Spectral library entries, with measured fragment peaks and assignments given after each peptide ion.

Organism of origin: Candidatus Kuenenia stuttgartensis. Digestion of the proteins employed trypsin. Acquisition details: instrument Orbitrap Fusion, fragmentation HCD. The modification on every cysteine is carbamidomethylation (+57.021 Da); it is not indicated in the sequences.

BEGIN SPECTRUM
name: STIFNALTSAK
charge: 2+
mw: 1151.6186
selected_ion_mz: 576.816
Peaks
120.08 : 9% "F immonium"
129.10 : 2% "y1-H2O"
130.09 : 1% "y1-NH3"
143.08 : 10%
147.11 : 4% "y1"
161.09 : 14% "a2"
171.08 : 8% "b2-H2O"
178.05 : 2%
186.09 : 2% "internal NA"
187.15 : 7% "internal TI-CO"
189.09 : 20% "b2"
197.13 : 1% "internal TI-H2O"
210.03 : 2%
215.14 : 3% "internal TI"
218.15 : 4% "y2"
229.12 : 1%
233.17 : 11% "internal IF-CO"
239.14 : 1%
256.17 : 5%
261.16 : 4% "internal IF"
262.12 : 4% "internal FN"
284.16 : 30% "b3-H2O"
299.17 : 3% "internal NAL"
302.17 : 5% "b3"
305.18 : 12% "y3"
333.16 : 7% "internal FNA"
355.20 : 1%
375.20 : 2% "internal IFN"
382.21 : 1%
388.22 : 1% "y4-H2O"
400.22 : 2% "internal NALT"
401.22 : 2%
406.23 : 21% "y4"
418.25 : 2%
426.24 : 2% "y8^2+"
446.24 : 4% "internal IFNA"
469.24 : 2%
473.22 : 1%
501.31 : 1% "y5-H2O"
519.32 : 13% "y5"
529.28 : 2%
540.28 : 1%
546.26 : 1% "b5-NH3"
547.29 : 2%
567.81 : 1% "p-H2O^2+"
590.35 : 19% "y6"
598.30 : 2%
599.28 : 1%
616.31 : 2% "b6-H2O"
634.32 : 2% "b6"
686.39 : 1% "y7-H2O"
687.38 : 3% "y7-NH3"
704.40 : 54% "y7"
705.36 : 1%
715.37 : 2%
833.46 : 4% "y8-H2O"
834.44 : 4% "y8-NH3"
851.47 : 100% "y8"
862.43 : 2%
946.54 : 1% "y9-H2O"
947.53 : 1% "y9-NH3"
964.55 : 31% "y9"
END SPECTRUM
ID confidence: 99%